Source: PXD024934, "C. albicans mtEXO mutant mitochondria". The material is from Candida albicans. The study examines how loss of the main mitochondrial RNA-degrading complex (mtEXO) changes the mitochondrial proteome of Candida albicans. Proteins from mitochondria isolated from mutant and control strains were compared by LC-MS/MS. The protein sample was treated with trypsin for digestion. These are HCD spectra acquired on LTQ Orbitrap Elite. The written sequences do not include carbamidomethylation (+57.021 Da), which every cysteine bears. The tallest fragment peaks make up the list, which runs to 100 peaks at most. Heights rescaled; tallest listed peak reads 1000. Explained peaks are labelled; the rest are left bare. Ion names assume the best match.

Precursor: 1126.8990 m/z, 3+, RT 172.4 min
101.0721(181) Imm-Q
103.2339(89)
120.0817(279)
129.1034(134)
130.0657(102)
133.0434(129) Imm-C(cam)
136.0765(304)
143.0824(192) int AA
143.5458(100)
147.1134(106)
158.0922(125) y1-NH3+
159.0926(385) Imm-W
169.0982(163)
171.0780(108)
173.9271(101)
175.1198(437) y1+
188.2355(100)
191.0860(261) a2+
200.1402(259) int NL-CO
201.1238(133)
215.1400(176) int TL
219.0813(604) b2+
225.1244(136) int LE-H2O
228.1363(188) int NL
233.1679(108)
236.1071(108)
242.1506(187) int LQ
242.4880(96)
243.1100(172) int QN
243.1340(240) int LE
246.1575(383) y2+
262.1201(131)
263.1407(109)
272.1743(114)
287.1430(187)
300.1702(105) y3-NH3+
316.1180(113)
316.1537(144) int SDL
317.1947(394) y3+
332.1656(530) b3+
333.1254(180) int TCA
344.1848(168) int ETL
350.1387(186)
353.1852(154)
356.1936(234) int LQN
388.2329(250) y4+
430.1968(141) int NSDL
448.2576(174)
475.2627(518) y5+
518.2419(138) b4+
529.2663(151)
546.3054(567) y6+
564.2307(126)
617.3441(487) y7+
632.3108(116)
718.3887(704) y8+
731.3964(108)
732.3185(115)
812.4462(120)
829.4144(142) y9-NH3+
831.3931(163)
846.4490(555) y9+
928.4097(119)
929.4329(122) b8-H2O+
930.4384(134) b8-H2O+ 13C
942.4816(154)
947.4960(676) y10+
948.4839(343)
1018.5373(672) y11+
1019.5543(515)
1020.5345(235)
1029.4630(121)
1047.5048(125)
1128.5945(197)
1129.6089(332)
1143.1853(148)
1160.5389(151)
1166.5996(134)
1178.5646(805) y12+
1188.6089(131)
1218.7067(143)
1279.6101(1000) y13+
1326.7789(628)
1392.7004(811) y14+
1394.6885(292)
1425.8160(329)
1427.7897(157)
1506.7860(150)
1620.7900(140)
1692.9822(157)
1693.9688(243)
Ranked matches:
#1 SMIWNSDLVETLELQNLLTCATQTAASAAAR (0.99)
Theoretical neutral mass: 3377.6595 Da | Backbone bonds with an ion: 17 of 30 | Protein match: Succinate dehydrogenase [ubiquinone] flavoprotein subunit, mitochondrial (SDH12, Q5A1E8) | Protein positions: 549-579 | Protein's organism: Candida albicans | Precursor neutral mass: 3377.675 Da